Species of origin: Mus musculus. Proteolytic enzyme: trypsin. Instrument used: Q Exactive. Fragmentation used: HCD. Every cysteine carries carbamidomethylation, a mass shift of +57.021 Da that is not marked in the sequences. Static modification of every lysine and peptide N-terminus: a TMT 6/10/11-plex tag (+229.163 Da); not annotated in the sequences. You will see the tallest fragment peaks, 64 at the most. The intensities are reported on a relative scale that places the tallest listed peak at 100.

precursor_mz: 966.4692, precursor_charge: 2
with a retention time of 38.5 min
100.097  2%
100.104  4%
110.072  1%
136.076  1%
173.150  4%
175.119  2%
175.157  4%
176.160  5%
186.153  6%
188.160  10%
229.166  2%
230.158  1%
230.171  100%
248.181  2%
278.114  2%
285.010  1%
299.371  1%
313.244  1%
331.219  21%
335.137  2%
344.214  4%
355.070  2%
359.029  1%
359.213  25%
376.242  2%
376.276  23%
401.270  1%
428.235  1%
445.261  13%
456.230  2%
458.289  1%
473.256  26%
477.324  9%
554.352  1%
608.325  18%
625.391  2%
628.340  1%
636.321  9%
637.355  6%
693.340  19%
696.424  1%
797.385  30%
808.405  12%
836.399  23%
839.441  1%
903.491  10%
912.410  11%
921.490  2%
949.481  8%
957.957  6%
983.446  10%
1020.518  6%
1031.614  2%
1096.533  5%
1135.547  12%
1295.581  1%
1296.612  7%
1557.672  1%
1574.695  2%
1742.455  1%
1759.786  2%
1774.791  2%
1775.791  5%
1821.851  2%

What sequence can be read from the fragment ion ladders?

Precursor neutral mass is 1930.924 Da (m/z 966.4692, charge state 2+).

Beginning at water plus a proton (19.018), read the y ions from the C-terminus:
y1 376.276: +357.258 = K(+229.16)
y2 477.324: +101.048 = T
y3 637.355: +160.031 = C(+57.02)
y4 797.385: +160.030 = C(+57.02)
y5 912.410: +115.025 = D
y6 983.446: +71.036 = A
y7 1096.533: +113.087 = L/I
y9 1296.612: +200.079 = maybe A + E; order not shown
Intact peptide (MH+) less the final y ion: 635.32 = a gap that this step does not resolve

b series, reading in from the N-terminus, initial value a proton (1.007):
b1 359.213: +358.206 = E with the terminal +229.16
b2 473.256: +114.043 = N
b3 636.321: +163.065 = Y
b4 693.340: +57.019 = G
b5 836.399: +143.059 = E(+14.02)
b6 949.481: +113.082 = L/I
b7 1020.518: +71.037 = A
b8 1135.547: +115.029 = D
b9 1295.581: +160.034 = C(+57.02)
What is left from the last b ion to MH+ less water: 618.34 = a gap that this step does not resolve

Match = ENYGE(+14.02)LADCCTK, mass (calc.) = 1930.917 Da. The steps do not tell L from I, so the letters chosen there are not shown by the ladders.

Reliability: 90%
Assignments: 230.171: whole tag | 797.385: y4 | 473.256: b2 | 359.213: b1 | 376.276: y1 | 836.399: b5 | 331.219: a1 | 693.340: b4 | 608.325: a3 | 445.261: a2 | 1135.547: b8 | 808.405: a5 | 912.410: y5 | 983.446: y6 | 636.321: b3 | 477.324: y2 | 949.481: b6 | 1296.612: y9 | 637.355: y3 | 1020.518: b7 | 957.957: precursor-NH3++ | 1096.533: y7 | 921.490: a6 | 456.230: b2-NH3 | 335.137: int(NYG) | 278.114: int(NY) | 136.076: imm. Y | 1295.581: b9